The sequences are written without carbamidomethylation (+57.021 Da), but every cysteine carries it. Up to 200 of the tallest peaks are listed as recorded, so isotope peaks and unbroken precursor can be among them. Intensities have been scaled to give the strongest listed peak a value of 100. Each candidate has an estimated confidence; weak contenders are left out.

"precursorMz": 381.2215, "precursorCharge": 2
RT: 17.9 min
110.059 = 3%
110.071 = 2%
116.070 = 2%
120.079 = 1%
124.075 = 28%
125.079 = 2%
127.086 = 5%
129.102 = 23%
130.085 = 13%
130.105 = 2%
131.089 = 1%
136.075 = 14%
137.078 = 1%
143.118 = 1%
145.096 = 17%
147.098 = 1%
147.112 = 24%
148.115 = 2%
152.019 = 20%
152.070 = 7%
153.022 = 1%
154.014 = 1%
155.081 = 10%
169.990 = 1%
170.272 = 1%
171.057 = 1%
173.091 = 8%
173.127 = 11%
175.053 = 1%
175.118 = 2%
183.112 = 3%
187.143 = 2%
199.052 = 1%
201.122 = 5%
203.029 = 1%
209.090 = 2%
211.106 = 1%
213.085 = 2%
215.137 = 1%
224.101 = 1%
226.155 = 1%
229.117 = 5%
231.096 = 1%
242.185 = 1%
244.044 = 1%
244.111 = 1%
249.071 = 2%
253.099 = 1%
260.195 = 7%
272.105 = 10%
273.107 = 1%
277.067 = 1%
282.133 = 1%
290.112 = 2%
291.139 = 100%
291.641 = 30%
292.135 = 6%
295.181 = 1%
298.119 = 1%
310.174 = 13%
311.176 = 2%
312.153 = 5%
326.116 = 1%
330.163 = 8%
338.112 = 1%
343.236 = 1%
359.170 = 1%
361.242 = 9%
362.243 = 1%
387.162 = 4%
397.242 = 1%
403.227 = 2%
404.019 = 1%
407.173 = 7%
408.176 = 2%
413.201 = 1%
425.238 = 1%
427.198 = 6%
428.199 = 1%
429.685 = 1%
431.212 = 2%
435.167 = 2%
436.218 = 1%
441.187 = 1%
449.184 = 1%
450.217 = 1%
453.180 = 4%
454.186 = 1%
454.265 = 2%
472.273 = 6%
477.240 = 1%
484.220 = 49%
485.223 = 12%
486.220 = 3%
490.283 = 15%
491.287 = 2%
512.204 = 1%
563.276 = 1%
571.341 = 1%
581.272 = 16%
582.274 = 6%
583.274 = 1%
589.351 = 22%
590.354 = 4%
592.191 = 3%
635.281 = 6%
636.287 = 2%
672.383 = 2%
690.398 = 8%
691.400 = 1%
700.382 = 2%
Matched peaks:
- 147.11: y1 +K
- 260.20: y2 +L
- 361.24: y3 +T
- 490.28: y4 +E
- 589.35: y5 +V
- 295.18: y5(2+)
- 690.40: y6 +T
- 173.09: b2 +AT
- 129.10: y1-H2O
- 130.09: y1-NH3
- 242.19: y2-H2O
- 472.27: y4-H2O
- 571.34: y5-H2O
- 672.38: y6-H2O
- 155.08: b2-H2O
- 145.10: a2
- 312.15: int TVE-H2O
- 330.16: int TVE
- 431.21: int TVET
- 130.11: y1-H2O iso1
- 131.09: y1-NH3 iso1
- 148.12: y1 iso1
- 362.24: y3 iso1
- 491.29: y4 iso1
- 590.35: y5 iso1
- 691.40: y6 iso1
Candidate: ATVETLK
Posterior probability: 0.99
Monoisotopic mass: 760.4331 Da; Mass error: -6.1 ppm; Explained intensity: 30%; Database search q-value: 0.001; Neutral mass: 760.428 Da; Residues whose order the peaks leave open: none

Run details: enzyme=trypsin. Which instrument and fragmentation? Orbitrap Exploris 480 and HCD.